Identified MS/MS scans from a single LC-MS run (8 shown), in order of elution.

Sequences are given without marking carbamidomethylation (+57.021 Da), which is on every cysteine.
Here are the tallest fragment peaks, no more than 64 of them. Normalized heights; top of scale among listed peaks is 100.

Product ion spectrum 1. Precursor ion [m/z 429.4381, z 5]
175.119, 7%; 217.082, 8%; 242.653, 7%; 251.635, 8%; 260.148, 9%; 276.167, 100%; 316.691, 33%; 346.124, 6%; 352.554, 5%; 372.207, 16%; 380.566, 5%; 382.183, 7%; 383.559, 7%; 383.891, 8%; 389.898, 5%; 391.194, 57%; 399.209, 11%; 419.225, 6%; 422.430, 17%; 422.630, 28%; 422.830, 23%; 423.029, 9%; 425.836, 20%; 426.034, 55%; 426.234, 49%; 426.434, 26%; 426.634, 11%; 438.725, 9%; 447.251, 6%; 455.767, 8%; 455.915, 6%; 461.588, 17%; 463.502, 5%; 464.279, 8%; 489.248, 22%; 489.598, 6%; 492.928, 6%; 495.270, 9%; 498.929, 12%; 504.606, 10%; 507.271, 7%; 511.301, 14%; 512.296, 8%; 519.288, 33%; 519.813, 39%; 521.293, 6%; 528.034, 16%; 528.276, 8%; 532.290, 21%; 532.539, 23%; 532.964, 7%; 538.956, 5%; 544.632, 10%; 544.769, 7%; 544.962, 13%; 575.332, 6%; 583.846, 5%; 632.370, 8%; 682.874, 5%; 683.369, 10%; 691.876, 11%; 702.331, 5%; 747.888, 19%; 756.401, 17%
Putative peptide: QRNILREKQTDEIKDTR
Chance of being right: 0.99
Alternative assignments: none
Molecular formula: C88H155N31O31
Explained intensity: 73%
Bonds covered: 12 of 16
Stretches of unproven order: Q1-N3, L5-E7
Identified fragments: y(1) at 175.119; y(2) at 276.167; y(3) at 391.194; y(4) at 519.288; y(4)^2 at 260.148; y(5) at 632.370; y(5)^2 at 316.691; y(7)^2 at 438.725; y(8)^2 at 489.248; y(13)^3 at 544.632; b(3) at 399.209; b(4) at 512.296; b(7)^2 at 455.767; b(8)^2 at 519.813; b(9)^2 at 583.846; b(11)^2 at 691.876; b(11)^3 at 461.588; b(12)^2 at 756.401; b(12)^3 at 504.606; y(4)-NH3^2 at 251.635; y(6)-H2O^2 at 372.207; y(9)-NH3^2 at 544.769; b(3)-NH3 at 382.183; b(4)-NH3 at 495.270; b(7)-NH3^2 at 447.251; b(8)-NH3^2 at 511.301; b(9)-NH3^2 at 575.332; b(11)-H2O^2 at 682.874; b(11)-NH3^2 at 683.369; b(12)-NH3^2 at 747.888; parent-H2O^5 at 425.836; parent-NH3^5 at 426.034; int. TD at 217.082; int. TDE at 346.124; parent-NH3^5 M+1 at 426.234; parent-NH3^5 M+2 at 426.434; parent-NH3^5 M+3 at 426.634; y(13)^3 M+1 at 544.962

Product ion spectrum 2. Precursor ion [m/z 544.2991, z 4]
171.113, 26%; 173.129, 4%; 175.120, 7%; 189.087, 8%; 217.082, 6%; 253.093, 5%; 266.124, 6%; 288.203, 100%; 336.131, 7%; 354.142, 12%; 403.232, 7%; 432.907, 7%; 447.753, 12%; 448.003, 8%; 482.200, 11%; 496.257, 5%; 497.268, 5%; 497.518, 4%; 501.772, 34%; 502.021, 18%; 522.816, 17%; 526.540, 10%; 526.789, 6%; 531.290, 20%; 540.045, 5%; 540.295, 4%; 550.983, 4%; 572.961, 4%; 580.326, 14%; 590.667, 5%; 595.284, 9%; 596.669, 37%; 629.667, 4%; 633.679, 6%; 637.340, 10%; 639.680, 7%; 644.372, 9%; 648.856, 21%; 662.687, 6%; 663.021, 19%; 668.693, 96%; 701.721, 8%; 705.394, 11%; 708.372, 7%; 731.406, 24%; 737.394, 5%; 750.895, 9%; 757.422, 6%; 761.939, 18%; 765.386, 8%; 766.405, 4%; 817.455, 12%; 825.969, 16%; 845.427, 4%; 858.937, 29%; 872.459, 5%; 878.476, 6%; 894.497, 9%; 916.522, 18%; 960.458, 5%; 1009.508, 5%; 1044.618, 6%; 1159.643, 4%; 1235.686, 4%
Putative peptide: AVSEHQLLHDKGKSIQDLR
Chance of being right: 0.99
Alternative assignments: none
Molecular formula: C93H156N30O30
Explained intensity: 79%
Bonds covered: 17 of 18
Stretches of unproven order: G12-K13
Identified fragments: y(1) at 175.120; y(2) at 288.203; y(3) at 403.232; y(4) at 531.290; y(5) at 644.372; y(6) at 731.406; y(8) at 916.522; y(9) at 1044.618; y(9)^2 at 522.816; y(10) at 1159.643; y(10)^2 at 580.326; y(11)^2 at 648.856; y(11)^3 at 432.907; y(12)^2 at 705.394; y(13)^2 at 761.939; y(14)^2 at 825.969; y(14)^3 at 550.983; y(15)^2 at 894.497; y(15)^3 at 596.669; y(16)^3 at 639.680; y(17)^3 at 668.693; y(17)^4 at 501.772; y(18)^3 at 701.721; y(18)^4 at 526.540; b(2) at 171.113; b(7) at 765.386; b(8) at 878.476; b(17)^3 at 629.667; y(14)-NH3^2 at 817.455; a(7) at 737.394; parent-NH3^4 at 540.045; int. SE-CO at 189.087; int. SE at 217.082; int. HD at 253.093; int. HQ at 266.124; int. SEH-H2O at 336.131; int. SEH at 354.142; int. SEHQ at 482.200; y(17)^4 M+1 at 502.021; y(18)^4 M+1 at 526.789; parent-NH3^4 M+1 at 540.295

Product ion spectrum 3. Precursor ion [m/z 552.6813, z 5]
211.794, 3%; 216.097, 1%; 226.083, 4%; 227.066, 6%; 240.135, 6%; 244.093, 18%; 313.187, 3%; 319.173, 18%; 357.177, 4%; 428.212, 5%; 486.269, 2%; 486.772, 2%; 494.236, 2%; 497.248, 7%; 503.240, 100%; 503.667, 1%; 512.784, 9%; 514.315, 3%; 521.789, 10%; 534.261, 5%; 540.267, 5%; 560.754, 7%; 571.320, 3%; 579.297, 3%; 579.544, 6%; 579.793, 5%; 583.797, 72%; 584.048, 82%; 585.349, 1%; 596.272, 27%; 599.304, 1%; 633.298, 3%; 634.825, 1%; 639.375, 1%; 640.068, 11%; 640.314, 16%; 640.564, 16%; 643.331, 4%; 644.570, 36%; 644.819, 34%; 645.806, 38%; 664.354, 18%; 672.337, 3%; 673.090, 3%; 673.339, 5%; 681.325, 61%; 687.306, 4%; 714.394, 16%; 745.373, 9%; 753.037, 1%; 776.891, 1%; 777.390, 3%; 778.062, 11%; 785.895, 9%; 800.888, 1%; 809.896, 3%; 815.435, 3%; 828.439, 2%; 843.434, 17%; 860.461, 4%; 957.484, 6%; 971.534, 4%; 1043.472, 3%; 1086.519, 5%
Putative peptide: AIQDPRLFAEEKAVADTRDQADGSR
Chance of being right: 0.90
Alternative assignments: none
Molecular formula: C115H187N37O42
Explained intensity: 44%
Bonds covered: 11 of 24
Stretches of unproven order: A1-Q3, P5-E10, T17-D19, Q20-D22, G23-R25
Identified fragments: y(3) at 319.173; y(6) at 633.298; y(9)^2 at 503.240; y(10)^2 at 560.754; y(11)^2 at 596.272; y(12)^2 at 645.806; y(13)^2 at 681.325; y(14)^2 at 745.373; y(14)^3 at 497.248; y(15)^2 at 809.896; y(15)^3 at 540.267; y(21)^3 at 778.062; b(3) at 313.187; b(4) at 428.212; y(9)-H2O^2 at 494.236; y(15)-H2O^2 at 800.888; int. QD-CO at 216.097; int. QD at 244.093; int. IQD at 357.177; int. PRLF at 514.315; int. PRLFA at 585.349; int. PRLFAE at 714.394

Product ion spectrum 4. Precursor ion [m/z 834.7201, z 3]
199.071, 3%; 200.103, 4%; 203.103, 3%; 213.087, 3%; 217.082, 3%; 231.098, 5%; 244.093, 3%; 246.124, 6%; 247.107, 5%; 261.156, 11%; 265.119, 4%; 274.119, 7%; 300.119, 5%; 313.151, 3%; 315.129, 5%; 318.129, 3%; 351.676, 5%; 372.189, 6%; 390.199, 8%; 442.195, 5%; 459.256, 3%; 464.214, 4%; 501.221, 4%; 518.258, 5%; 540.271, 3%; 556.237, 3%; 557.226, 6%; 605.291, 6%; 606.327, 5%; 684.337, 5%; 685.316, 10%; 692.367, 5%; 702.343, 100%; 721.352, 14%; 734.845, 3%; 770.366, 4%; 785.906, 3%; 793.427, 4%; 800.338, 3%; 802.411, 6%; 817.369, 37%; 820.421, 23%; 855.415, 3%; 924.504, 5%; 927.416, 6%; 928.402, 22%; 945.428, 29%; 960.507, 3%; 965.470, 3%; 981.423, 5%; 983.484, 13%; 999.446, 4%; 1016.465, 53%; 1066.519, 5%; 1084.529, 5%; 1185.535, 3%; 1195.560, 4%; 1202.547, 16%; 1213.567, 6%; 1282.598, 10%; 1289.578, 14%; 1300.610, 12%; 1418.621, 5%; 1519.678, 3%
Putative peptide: GAKTTFDVYTESWAQDPSQENK
Chance of being right: 0.99
Alternative assignments: none
Molecular formula: C109H160N28O40
Explained intensity: 92%
Bonds covered: 16 of 21
Stretches of unproven order: G1-T5, N21-K22
Identified fragments: y(2) at 261.156; y(3) at 390.199; y(4) at 518.258; y(5) at 605.291; y(6) at 702.343; y(6)^2 at 351.676; y(7) at 817.369; y(8) at 945.428; y(9) at 1016.465; y(10) at 1202.547; y(11) at 1289.578; y(12) at 1418.621; y(13) at 1519.678; b(5) at 459.256; b(6) at 606.327; b(7) at 721.352; b(8) at 820.421; b(9) at 983.484; b(10) at 1084.529; b(11) at 1213.567; b(12) at 1300.610; y(3)-H2O at 372.189; y(6)-H2O at 684.337; y(6)-NH3 at 685.316; y(7)-NH3 at 800.338; y(8)-H2O at 927.416; y(8)-NH3 at 928.402; y(8)-H2O^2 at 464.214; y(9)-NH3 at 999.446; b(8)-H2O at 802.411; b(9)-H2O at 965.470; b(10)-H2O at 1066.519; b(11)-H2O at 1195.560; b(12)-H2O at 1282.598; b(13)-H2O^2 at 734.845; b(14)-H2O^2 at 770.366; int. ES-H2O at 199.071; int. AQ at 200.103; int. TT at 203.103; int. DP at 213.087; int. ES at 217.082; int. TE at 231.098; int. QD at 244.093; int. SW-CO at 246.124; int. YT-H2O at 247.107; int. YT at 265.119; int. SW at 274.119; int. DPS at 300.119; int. PSQ at 313.151; int. AQD at 315.129; int. TES at 318.129; int. PSQE at 442.195; int. PSQEN at 556.237

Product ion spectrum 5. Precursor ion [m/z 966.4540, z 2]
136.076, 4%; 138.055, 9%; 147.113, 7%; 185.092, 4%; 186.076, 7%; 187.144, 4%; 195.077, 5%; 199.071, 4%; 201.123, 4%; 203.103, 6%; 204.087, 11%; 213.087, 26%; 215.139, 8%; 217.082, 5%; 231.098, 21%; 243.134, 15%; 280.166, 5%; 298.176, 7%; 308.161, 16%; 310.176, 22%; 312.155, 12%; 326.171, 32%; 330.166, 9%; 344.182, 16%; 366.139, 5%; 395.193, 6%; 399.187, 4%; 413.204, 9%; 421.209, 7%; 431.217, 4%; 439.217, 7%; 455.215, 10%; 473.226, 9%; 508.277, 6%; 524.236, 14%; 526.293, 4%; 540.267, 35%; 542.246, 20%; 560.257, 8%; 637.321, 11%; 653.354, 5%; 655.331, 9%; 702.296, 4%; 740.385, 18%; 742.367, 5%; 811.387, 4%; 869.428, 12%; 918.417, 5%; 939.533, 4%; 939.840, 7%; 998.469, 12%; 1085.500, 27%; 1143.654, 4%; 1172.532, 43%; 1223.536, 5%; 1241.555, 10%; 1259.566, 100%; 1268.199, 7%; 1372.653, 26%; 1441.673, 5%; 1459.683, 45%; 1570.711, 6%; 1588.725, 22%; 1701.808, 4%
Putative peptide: ETIESLSSSEESITEYK
Chance of being right: 0.99
Alternative assignments: none
Molecular formula: C81H130N18O36
Explained intensity: 80%
Bonds covered: 15 of 16
Stretches of unproven order: E1-T2
Identified fragments: y(1) at 147.113; y(2) at 310.176; y(3) at 439.217; y(4) at 540.267; y(5) at 653.354; y(6) at 740.385; y(7) at 869.428; y(8) at 998.469; y(9) at 1085.500; y(10) at 1172.532; y(11) at 1259.566; y(12) at 1372.653; y(13) at 1459.683; y(14) at 1588.725; y(15) at 1701.808; b(2) at 231.098; b(3) at 344.182; b(4) at 473.226; b(5) at 560.257; y(3)-H2O at 421.209; y(11)-H2O at 1241.555; y(13)-H2O at 1441.673; y(14)-H2O at 1570.711; b(2)-H2O at 213.087; b(3)-H2O at 326.171; b(4)-H2O at 455.215; b(5)-H2O at 542.246; b(6)-H2O at 655.331; b(7)-H2O at 742.367; a(2) at 203.103; int. TI-CO at 187.144; int. ES-H2O at 199.071; int. SL at 201.123; int. TI at 215.139; int. ES at 217.082; int. IE at 243.134; int. IES-H2O at 312.155; int. IES at 330.166; int. TIES at 431.217; imm Y at 136.076

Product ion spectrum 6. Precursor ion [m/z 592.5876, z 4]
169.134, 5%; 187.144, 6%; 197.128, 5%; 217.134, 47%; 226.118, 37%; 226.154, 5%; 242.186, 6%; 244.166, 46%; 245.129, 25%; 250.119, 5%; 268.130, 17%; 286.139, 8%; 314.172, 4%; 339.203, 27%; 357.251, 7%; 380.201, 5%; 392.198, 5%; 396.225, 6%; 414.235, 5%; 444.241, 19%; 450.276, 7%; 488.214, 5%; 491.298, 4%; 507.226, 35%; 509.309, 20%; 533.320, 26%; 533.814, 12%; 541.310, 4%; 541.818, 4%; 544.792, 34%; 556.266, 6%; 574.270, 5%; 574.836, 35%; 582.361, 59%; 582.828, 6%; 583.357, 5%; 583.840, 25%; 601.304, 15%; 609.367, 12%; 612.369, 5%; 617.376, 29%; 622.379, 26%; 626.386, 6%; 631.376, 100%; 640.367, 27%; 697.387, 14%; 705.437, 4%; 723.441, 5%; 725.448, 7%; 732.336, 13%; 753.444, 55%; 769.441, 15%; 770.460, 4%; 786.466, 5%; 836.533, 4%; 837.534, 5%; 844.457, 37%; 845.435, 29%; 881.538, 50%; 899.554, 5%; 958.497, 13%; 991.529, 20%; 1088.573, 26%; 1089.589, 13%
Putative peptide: GRVMPVLKSPTIPFFDPQIPK
Chance of being right: 0.99
Alternative assignments: none
Molecular formula: C112H179N27O27S
Explained intensity: 74%
Bonds covered: 13 of 20
Stretches of unproven order: G1-M4, P5-V6, S9-P10, P17-Q18, P20-K21
Identified fragments: y(2) at 244.166; y(3) at 357.251; y(5) at 582.361; y(6) at 697.387; y(7) at 844.457; y(8) at 991.529; y(9) at 1088.573; y(9)^2 at 544.792; b(4) at 444.241; b(6) at 640.367; b(7) at 753.444; b(8) at 881.538; b(10)^2 at 533.320; b(11)^2 at 583.840; y(2)-H2O at 226.154; b(11)-H2O^2 at 574.836; b(12)-H2O^2 at 631.376; a(6) at 612.369; a(7) at 725.448; int. PV-CO at 169.134; int. PV at 197.128; int. PF-CO at 217.134; int. PQ at 226.118; int. LK at 242.186; int. PF at 245.129; int. SPT-H2O at 268.130; int. SPT at 286.139; int. PQI at 339.203; int. PFF at 392.198; int. KSPT at 414.235; int. FDPQ at 488.214; int. PFFD at 507.226; int. PFFDPQ at 732.336

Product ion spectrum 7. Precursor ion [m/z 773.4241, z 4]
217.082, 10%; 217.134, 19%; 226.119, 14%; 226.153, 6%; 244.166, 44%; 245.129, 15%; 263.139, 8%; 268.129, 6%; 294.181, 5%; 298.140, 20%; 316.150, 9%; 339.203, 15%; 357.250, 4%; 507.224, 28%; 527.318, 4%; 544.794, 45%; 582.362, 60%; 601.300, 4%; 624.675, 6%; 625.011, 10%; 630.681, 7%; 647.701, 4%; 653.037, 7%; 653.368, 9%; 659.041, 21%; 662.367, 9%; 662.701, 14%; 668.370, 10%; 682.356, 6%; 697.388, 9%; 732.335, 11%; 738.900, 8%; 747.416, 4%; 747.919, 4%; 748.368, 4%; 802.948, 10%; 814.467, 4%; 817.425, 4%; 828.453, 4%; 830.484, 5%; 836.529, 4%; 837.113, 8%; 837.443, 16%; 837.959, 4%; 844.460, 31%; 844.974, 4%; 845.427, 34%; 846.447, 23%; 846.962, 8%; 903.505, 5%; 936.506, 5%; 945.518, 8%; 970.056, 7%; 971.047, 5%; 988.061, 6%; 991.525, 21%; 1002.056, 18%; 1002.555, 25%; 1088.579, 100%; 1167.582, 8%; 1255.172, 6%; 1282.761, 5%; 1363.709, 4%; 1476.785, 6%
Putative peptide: DTVYTKGRVM(ox)PVLKSPTIPFFDPQIPK
Chance of being right: 0.99
Alternative assignments: none
Molecular formula: C144H228N34O39S
Explained intensity: 73%
Bonds covered: 14 of 26
Stretches of unproven order: D1-T2, Y4-M10, P11-V12, S15-T17, P23-Q24, P26-K27
Identified fragments: y(2) at 244.166; y(3) at 357.250; y(5) at 582.362; y(6) at 697.388; y(7) at 844.460; y(8) at 991.525; y(9) at 1088.579; y(9)^2 at 544.794; b(2) at 217.082; b(3) at 316.150; b(10) at 1167.582; b(12) at 1363.709; b(12)^2 at 682.356; b(13) at 1476.785; b(13)^2 at 738.900; b(14)^2 at 802.948; b(17)^2 at 945.518; b(17)^3 at 630.681; b(18)^2 at 1002.056; b(18)^3 at 668.370; b(22)^2 at 1255.172; b(22)^3 at 837.113; y(2)-H2O at 226.153; b(3)-H2O at 298.140; b(15)-NH3^2 at 837.959; b(17)-H2O^2 at 936.506; int. PF-CO at 217.134; int. PQ at 226.119; int. PF at 245.129; int. VY at 263.139; int. PQI at 339.203; int. PFFD at 507.224; int. PFFDPQ at 732.335; b(22)^3 M+1 at 837.443; b(18)^2 M+1 at 1002.555

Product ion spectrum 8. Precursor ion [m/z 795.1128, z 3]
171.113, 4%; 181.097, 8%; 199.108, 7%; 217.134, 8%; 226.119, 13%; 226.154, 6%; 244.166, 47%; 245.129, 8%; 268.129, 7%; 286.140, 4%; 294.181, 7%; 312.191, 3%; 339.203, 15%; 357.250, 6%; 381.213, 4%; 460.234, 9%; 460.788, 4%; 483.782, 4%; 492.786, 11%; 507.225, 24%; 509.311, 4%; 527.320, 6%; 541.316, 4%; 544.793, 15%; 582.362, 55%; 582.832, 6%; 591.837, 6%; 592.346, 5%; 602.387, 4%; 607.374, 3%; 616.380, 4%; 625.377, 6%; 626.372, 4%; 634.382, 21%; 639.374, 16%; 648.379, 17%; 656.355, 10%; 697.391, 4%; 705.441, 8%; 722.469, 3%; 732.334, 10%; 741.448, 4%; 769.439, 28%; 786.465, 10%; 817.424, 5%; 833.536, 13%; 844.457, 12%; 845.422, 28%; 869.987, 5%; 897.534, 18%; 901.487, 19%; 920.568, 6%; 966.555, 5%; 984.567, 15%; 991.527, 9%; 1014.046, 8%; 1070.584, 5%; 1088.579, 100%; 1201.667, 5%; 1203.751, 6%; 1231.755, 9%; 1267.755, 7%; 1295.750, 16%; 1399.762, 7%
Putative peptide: GRVM(ox)PVLKSPTIPFFDPQIPK
Chance of being right: 0.99
Alternative assignments: none
Molecular formula: C112H179N27O28S
Explained intensity: 84%
Bonds covered: 14 of 20
Stretches of unproven order: G1-M4, P5-V6, P17-Q18, P20-K21
Identified fragments: y(2) at 244.166; y(3) at 357.250; y(5) at 582.362; y(6) at 697.391; y(7) at 844.457; y(8) at 991.527; y(9) at 1088.579; y(9)^2 at 544.793; y(10) at 1201.667; y(12) at 1399.762; b(4) at 460.234; b(6) at 656.355; b(7) at 769.439; b(8) at 897.534; b(9) at 984.567; b(9)^2 at 492.786; b(10)^2 at 541.316; b(11)^2 at 591.837; b(12) at 1295.750; b(12)^2 at 648.379; b(16)^2 at 901.487; b(18)^2 at 1014.046; b(19)^2 at 1070.584; y(2)-H2O at 226.154; b(7)-CH4SO at 705.441; b(8)-CH4SO at 833.536; b(9)-CH4SO at 920.568; b(9)-H2O at 966.555; b(9)-H2O^2 at 483.782; b(11)-H2O^2 at 582.832; b(12)-CH4SO at 1231.755; b(12)-H2O^2 at 639.374; a(7) at 741.448; a(12) at 1267.755; int. PT-CO at 171.113; int. PT-H2O at 181.097; int. PT at 199.108; int. PF-CO at 217.134; int. PQ at 226.119; int. PF at 245.129; int. SPT-H2O at 268.129; int. SPT at 286.140; int. PTI-H2O at 294.181; int. PTI at 312.191; int. PQI at 339.203; int. PFFD at 507.225; int. PFFDPQ at 732.334

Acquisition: This sample is of Homo sapiens origin. Breast milk peptide extracts analysed by HPLC-high resolution MS/MS on a Q Exactive instrument; peptides matched to bovine milk proteins. Sample conditions: material: breast milk. Proteins were digested with trypsin. Fragmented using HCD.